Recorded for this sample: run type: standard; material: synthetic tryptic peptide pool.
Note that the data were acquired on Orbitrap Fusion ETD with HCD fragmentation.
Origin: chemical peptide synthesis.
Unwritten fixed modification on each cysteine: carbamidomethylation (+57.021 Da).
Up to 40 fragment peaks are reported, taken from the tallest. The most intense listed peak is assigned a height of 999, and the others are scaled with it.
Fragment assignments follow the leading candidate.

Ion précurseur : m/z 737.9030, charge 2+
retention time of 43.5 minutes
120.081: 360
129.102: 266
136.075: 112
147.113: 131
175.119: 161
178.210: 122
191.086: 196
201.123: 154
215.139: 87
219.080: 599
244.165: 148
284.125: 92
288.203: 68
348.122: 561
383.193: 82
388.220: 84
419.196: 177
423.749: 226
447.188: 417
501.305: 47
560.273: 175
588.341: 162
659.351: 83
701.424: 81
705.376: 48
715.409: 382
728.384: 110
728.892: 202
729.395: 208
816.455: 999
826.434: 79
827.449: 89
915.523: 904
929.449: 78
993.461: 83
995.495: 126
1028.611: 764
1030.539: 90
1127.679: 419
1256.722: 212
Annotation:
191.09	a2
201.12	int. VT
219.08	b2
284.13	b3-CH4SO
288.20	y2
348.12	b3
383.19	b4-CH4SO
419.20	a4
447.19	b4
560.27	b5
715.41	y6
728.89	p-H2O^2
729.40	p-NH3^2
816.46	y7
915.52	y8
1028.61	y9
1127.68	y10
1256.72	y11
Best match: M[+15.9949]AEVLVTGEQLRL 0.99
Formula: C63H111N17O21S
Backbone bonds with an ion: 7 of 12
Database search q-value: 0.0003